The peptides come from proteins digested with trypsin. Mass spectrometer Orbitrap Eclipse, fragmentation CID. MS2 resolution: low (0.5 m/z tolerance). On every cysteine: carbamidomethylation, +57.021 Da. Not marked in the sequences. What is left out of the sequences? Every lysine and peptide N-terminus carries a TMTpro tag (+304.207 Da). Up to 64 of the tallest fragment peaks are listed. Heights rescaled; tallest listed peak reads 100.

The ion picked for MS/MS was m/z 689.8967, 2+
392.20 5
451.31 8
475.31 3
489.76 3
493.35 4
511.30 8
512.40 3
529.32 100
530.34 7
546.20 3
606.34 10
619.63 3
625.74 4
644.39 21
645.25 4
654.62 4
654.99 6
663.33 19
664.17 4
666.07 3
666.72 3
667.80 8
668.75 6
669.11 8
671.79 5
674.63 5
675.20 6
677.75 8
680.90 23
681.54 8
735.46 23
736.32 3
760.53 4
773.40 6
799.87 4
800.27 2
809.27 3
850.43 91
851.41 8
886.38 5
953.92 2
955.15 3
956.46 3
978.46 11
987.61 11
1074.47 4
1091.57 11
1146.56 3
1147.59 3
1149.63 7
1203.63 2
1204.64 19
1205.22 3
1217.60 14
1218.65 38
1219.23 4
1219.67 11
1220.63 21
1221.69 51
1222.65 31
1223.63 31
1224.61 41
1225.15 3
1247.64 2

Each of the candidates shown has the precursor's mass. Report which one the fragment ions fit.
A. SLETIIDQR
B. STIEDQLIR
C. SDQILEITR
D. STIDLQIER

Answer: B, STIEDQLIR.

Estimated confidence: 0.99
Ions assigned:
- 392.20: b1
- 475.31: b2-H2O
- 493.35: b2
- 511.30: y4-H2O
- 529.32: y4
- 530.34: y4 iso1
- 606.34: b3
- 644.39: y5
- 645.25: y5 iso1
- 680.90: precursor-H2O++
- 735.46: b4
- 736.32: b4 iso1
- 773.40: y6
- 850.43: b5
- 851.41: b5 iso1
- 886.38: y7
- 978.46: b6
- 987.61: y8
- 1074.47: b7-NH3
- 1091.57: b7
- 1204.64: b8